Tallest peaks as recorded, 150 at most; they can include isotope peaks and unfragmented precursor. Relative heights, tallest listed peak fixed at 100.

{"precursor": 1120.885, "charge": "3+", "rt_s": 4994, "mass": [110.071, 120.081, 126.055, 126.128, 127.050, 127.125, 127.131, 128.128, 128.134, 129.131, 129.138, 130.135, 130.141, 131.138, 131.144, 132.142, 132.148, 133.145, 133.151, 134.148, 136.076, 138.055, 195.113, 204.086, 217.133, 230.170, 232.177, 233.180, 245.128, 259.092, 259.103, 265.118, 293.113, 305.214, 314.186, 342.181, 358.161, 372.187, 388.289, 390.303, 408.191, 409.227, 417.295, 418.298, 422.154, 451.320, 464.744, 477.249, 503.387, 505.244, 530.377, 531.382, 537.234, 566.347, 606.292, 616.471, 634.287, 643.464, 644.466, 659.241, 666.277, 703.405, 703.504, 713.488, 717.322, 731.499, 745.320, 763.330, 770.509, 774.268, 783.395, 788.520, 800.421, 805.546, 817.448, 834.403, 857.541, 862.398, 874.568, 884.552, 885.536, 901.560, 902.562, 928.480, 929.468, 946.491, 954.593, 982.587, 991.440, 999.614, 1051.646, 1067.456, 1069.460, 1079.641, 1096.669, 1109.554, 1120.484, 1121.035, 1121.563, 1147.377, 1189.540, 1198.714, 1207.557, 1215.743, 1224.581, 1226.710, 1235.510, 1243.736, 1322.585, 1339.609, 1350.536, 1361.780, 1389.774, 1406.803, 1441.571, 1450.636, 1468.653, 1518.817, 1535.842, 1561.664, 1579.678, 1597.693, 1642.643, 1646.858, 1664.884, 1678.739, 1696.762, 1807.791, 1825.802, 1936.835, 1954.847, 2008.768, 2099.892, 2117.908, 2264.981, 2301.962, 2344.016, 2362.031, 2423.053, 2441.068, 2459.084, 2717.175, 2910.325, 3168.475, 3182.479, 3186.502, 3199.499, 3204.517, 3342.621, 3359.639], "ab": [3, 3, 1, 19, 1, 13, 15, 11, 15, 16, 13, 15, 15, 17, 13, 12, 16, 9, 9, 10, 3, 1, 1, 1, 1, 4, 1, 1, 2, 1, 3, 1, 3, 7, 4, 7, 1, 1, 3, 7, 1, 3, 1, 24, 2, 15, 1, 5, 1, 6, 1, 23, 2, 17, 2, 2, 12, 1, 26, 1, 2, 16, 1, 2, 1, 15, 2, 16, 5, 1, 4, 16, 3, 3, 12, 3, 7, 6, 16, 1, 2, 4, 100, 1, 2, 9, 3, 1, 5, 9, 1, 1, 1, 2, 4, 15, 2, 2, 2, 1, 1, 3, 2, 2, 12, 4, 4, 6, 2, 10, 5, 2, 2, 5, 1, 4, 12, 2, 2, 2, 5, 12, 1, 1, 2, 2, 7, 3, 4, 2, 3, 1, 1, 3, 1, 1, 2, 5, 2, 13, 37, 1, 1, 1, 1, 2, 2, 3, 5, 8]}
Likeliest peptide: [TMTpro]-ILLSGNPPFYEEVEEDDYENHDK[TMTpro] - very high, 99%
Modifications: a TMTpro tag on the N-terminus and a TMTpro tag on K23; Elemental formula: C138[13C]14H224N30[15N]4O51; Calculated monoisotopic mass: 3359.6331 Da; Bonds covered: 22 of 22; Source protein: CaM kinase-like vesicle-associated protein (Camkv, Q63092); Position in protein: 212-234; Measured neutral mass: 3359.633 Da; Peptide ends: one end was not made by the enzyme; Stretches of unproven order: none
Matched peaks: 902.562 [b6] | 2459.084 [y17] | 644.466 [b3] | 418.298 [b1] | 531.382 [b2] | 126.128 [tag reporter] | 131.138 [tag reporter] | 566.347 [y2] | 788.520 [b5] | 874.568 [a6] | 129.131 [tag reporter] | 132.148 [tag reporter] | 763.330 [internal-PPFYEE] | 703.405 [y3] | 1109.554 [y6] | 128.134 [tag reporter] | 451.320 [y1] | 130.141 [tag reporter] | 731.499 [b4] | 127.131 [tag reporter] | 130.135 [tag reporter] | 127.125 [tag reporter] | 131.144 [tag reporter] | 2441.068 [y17-18] | 129.138 [tag reporter] | 132.142 [tag reporter] | 817.448 [y4] | 634.287 [internal-PPFYE] | 1224.581 [y7] | 1597.693 [y10] | 1468.653 [y9] | 128.128 [tag reporter] | 1339.609 [y8] | 134.148 [tag reporter] | 133.151 [tag reporter] | 133.145 [tag reporter] | 999.614 [b7] | 946.491 [y5] | 390.303 [a1] | 342.181 [internal-PPF] | 1696.762 [y11] | 305.214 [cleaved tag] | 1243.736 [b9] | 505.244 [internal-PPFY] | 1406.803 [b10] | 2362.031 [y16] | 770.509 [b5-18] | 1579.678 [y10-18] | 1825.802 [y12] | 1450.636 [y9-18] | 1226.710 [b9-17] | 1096.669 [b8] | 136.076 [immonium Y] | 110.071 [immonium H] | 2117.908 [y14] | 800.421 [y4-17] | 1954.847 [y13] | 120.081 [immonium F] | 259.103 [internal-SGN] | 409.227 [y4^2] | 1807.791 [y12-18] | 293.113 [internal-YE] | 713.488 [b4-18] | 666.277 [internal-PFYEE] | 1079.641 [b8-17] | 1535.842 [b11] | 422.154 [internal-YEE] | 885.536 [b6-17] | 1207.557 [y7-17] | 616.471 [a3] | 1936.835 [y13-18] | 1664.884 [b12] | 1678.739 [y11-18] | 929.468 [y5-17] | 1389.774 [b10-17] | 537.234 [internal-PFYE] | 2344.016 [y16-18] | 1215.743 [a9] | 1518.817 [b11-17] | 1322.585 [y8-17] | 245.128 [internal-PF] | 982.587 [b7-17] | 2264.981 [y15] | 928.480 [y5-18] | 217.133 [internal-PF-28] | 884.552 [b6-18] | 2910.325 [b22] | 259.092 [internal-EE] | 2099.892 [y14-18] | 503.387 [a2] | 408.191 [internal-PFY] | 464.744 [y5-18^2] | 372.187 [internal-LSGN] | 358.161 [internal-EEV] | 703.504 [a4] | 265.118 [internal-YE-28] | 195.113 [internal-PP] | 2717.175 [y20]

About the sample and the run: Sample organism: Rattus norvegicus. Experimental condition: material: hippocampus; time: young adult (8 weeks old at start); tmt mix: ethanol gavage and water gavage rats; fraction: 22. Digested with trypsin. Instrument: Q Exactive HF.